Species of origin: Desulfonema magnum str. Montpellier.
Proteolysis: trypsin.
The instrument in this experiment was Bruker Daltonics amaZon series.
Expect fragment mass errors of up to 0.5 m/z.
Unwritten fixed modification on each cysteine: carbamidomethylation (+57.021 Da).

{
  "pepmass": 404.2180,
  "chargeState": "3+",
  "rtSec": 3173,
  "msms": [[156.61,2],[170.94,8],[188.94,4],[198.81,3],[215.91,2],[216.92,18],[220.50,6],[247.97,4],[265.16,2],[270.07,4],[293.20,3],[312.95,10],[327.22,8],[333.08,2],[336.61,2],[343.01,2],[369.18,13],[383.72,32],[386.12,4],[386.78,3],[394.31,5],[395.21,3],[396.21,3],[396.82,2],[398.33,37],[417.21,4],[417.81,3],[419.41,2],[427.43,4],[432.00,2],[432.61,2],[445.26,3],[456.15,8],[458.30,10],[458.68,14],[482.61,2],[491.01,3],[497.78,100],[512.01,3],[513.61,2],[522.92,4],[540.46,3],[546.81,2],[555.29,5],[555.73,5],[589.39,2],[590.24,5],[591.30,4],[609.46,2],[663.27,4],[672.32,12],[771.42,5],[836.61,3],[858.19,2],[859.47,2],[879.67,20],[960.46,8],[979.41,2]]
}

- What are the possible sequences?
  1. TDDIINVAGHR, 99%

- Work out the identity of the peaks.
  156.61 [y2++], 216.92 [b2+], 327.22 [y6++], 369.18 [y3+], 383.72 [y7++], 398.33 [parent-H2O+++], 445.26 [b4+], 497.78 [y9++], 555.29 [y10++], 672.32 [b6+], 771.42 [b7+], 879.67 [y8+]